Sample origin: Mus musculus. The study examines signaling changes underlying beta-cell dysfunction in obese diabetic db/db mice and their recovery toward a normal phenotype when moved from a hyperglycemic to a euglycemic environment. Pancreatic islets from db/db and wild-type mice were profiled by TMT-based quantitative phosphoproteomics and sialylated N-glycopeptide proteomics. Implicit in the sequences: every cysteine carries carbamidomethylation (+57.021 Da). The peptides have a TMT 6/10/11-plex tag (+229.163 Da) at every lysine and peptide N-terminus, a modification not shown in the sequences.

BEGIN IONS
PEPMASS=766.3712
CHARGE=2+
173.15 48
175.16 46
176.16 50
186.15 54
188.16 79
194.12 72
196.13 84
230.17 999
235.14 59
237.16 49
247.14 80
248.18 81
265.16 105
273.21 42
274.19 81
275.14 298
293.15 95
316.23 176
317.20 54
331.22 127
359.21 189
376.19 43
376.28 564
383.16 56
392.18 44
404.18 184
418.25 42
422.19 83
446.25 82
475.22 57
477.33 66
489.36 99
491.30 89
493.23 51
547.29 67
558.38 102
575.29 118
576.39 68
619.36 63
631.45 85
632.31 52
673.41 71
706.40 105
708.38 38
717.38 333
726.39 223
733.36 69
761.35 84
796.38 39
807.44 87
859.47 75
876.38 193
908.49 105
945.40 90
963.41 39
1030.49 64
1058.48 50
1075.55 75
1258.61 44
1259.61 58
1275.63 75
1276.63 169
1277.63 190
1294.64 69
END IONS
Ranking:
#1 ESEGEDS(ph)LK (prob. 0.99)
PTMs: phosphorylation on S7 | Elemental formula: C55[13C]8H105N12[15N]2O27P | Monoisotopic mass: 1530.7220 Da | Mass error: +3.8 ppm | Backbone bonds with an ion: 8 of 8 | From protein: 17S U2 SnRNP complex component HTATSF1 (Htatsf1, Q8BGC0) | Residues: 527-535 | Order taken from the database: none
Annotated peaks: 376.28 y1, 489.36 y2, 359.21 b1, 446.25 b2, 575.29 b3, 632.31 b4, 761.35 b5, 876.38 b6, 558.38 y3-H3PO4, 673.41 y4-H3PO4, 859.47 y6-H3PO4, 1075.55 y8-H3PO4, 945.40 b7-H3PO4, 1058.48 b8-H3PO4, 331.22 a1, 418.25 a2, 547.29 a3, 733.36 a5, 717.38 p-H3PO4(2+), 230.17 tag ion